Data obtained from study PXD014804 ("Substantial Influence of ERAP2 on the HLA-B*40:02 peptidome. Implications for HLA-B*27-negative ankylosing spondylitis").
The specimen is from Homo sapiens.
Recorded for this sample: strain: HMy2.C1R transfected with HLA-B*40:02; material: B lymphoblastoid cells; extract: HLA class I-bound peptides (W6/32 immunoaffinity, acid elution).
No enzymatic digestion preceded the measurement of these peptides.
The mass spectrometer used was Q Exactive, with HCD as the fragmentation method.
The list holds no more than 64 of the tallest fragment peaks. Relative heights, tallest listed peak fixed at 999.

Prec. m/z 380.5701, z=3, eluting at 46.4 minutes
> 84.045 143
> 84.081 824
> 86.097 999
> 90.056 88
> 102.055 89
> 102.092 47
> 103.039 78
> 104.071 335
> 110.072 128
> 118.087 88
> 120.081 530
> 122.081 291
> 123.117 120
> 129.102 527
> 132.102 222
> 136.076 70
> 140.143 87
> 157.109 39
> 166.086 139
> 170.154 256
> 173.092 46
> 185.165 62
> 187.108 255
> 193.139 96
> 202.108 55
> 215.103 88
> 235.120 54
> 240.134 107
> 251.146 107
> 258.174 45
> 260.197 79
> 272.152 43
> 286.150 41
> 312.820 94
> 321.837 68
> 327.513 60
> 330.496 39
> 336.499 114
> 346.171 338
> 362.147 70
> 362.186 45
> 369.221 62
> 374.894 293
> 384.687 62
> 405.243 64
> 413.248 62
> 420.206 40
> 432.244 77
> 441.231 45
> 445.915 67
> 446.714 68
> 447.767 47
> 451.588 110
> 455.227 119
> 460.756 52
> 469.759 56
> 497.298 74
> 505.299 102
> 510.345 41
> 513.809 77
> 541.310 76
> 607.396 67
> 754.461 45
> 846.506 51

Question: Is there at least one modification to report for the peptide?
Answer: Negative.

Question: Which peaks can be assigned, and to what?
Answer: 84.05: imm E-H2O | 84.08: imm K-NH3 | 86.10: imm L/I | 102.06: imm E | 110.07: imm H | 120.08: imm F | 132.10: y1+ | 240.13: b2-H2O+ | 260.20: y2+ | 369.22: b3-NH3+ | 374.89: precursor-NH3+++ | 432.24: b7-NH3++ | 497.30: y8-H2O++ | 510.35: y4+ | 607.40: y5+ | 754.46: y6+

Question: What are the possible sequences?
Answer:
* KEKFPHIKL (firm, 99%)

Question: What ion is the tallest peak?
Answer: What appears at m/z 86.097 is imm L/I, namely the immonium ion of leucine or isoleucine.

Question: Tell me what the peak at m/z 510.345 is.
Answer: At m/z 510.345 the ion is y4+, which denotes the last 4 residues (HIKL), charge 1+.

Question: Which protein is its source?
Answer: CDK5 and ABL1 enzyme substrate 1 (CABLES1, Q8TDN4), residues 503 to 511.

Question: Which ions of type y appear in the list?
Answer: y1, y2, y4, y5 and y6.